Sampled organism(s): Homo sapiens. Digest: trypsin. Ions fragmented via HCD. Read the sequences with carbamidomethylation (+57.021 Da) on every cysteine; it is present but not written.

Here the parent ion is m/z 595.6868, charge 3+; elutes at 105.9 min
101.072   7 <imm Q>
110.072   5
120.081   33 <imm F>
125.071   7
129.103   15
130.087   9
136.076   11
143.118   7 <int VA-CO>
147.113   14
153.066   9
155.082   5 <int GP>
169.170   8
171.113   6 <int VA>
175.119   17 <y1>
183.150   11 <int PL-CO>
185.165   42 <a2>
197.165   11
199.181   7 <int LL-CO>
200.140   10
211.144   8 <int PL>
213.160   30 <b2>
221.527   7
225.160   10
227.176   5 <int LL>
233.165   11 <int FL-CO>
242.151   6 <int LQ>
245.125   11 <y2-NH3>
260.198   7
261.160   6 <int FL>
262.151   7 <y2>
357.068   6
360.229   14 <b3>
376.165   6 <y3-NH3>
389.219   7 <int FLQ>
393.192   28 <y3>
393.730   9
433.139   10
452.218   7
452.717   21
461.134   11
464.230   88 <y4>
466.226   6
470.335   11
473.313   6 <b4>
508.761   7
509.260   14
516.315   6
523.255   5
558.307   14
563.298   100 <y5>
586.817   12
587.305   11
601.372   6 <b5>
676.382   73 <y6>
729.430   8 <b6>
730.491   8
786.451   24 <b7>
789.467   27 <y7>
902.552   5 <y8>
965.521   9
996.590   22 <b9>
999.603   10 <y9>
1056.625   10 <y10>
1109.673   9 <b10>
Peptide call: LVFLQQGPLLLVAMSR (0.99)
Intensity explained: 70% | Observed mass: 1784.039 Da